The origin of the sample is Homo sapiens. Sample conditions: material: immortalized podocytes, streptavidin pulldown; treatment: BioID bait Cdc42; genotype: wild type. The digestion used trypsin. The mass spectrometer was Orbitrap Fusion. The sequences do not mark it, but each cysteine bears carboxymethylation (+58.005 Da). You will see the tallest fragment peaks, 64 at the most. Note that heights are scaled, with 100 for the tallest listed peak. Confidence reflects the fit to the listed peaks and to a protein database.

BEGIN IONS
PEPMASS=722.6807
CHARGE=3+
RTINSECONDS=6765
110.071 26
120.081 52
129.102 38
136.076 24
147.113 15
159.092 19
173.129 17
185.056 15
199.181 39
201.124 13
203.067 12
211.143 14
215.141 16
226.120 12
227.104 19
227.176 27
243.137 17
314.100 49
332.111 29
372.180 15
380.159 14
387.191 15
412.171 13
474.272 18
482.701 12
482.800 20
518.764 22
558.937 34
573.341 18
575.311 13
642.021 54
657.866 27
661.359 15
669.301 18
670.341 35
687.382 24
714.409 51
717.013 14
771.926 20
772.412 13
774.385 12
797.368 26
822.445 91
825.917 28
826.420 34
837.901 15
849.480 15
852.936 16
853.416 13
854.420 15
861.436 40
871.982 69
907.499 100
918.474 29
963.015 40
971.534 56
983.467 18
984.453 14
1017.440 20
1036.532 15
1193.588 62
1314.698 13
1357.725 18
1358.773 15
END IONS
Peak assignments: 669.30 [y5] | 797.37 [y6 +Q] | 983.47 [y7 +W] | 1193.59 [y9 +PL] | 825.92 [y13^2] | 861.44 [y14^2 +A] | 203.07 [b2 +DS] | 332.11 [b3 +E] | 185.06 [b2-H2O] | 314.10 [b3-H2O] | 717.01 [p-NH3^3] | 136.08 [Y immonium] | 159.09 [W immonium] | 826.42 [y13^2 M+1]
Potential peptides:
- DSELASQNKPLWQCYLGR [0.90]
Mods: only the fixed ones
Chemical formula: C94H144N26O31S
Matched intensity: 23%
Backbone bonds with an ion: 8 of 17
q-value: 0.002
Organism: Homo sapiens
Order not shown by the fragments: D1-S2, S6-K9, P10-L11, C14-R18